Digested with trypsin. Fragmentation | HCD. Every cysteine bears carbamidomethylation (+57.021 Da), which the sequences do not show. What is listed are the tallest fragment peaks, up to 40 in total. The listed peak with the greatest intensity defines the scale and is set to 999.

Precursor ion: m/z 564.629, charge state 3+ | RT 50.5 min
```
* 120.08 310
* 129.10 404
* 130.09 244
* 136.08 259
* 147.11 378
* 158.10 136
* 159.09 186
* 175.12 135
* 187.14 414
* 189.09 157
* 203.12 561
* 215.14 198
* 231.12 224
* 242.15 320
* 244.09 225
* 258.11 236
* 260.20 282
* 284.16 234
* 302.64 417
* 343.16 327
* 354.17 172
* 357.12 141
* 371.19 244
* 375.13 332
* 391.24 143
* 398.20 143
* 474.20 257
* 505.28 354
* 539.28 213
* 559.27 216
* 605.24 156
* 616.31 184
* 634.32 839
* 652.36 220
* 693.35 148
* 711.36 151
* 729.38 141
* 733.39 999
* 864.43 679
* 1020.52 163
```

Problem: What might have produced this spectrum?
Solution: {"STLQELGVMVENMIK": "99%"}

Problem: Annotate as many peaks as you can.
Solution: y6 at 733.39 | y5 at 634.32 | y7 at 864.43 | VM-CO internal at 203.12 | TL-CO internal at 187.14 | y1-H2O at 129.10 | y1 at 147.11 | y4 at 505.28 | ENM internal at 375.13 | VEN internal at 343.16 | LQ internal at 242.15 | y2 at 260.20 | MVEN internal at 474.20 | LQE internal at 371.19 | y1-NH3 at 130.09 | QE internal at 258.11 | b3-H2O at 284.16 | EN internal at 244.09 | VM internal at 231.12 | b5 at 559.27 | TL internal at 215.14 | y5-H2O at 616.31 | y9 at 1020.52 | b2 at 189.09 | b7-H2O at 711.36 | y3 at 391.24 | b7 at 729.38 | ENM-H2O internal at 357.12

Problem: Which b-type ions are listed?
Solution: b2, b5 and b7.

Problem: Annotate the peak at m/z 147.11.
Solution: The ion y1 gives the peak at m/z 147.11; it corresponds to the last residue (K), charge 1+.

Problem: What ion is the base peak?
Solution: The ion at m/z 733.39 is y6, corresponding to the last 6 residues (VENMIK), charge 1+.

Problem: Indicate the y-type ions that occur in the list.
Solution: y1, y2, y3, y4, y5, y6, y7 and y9.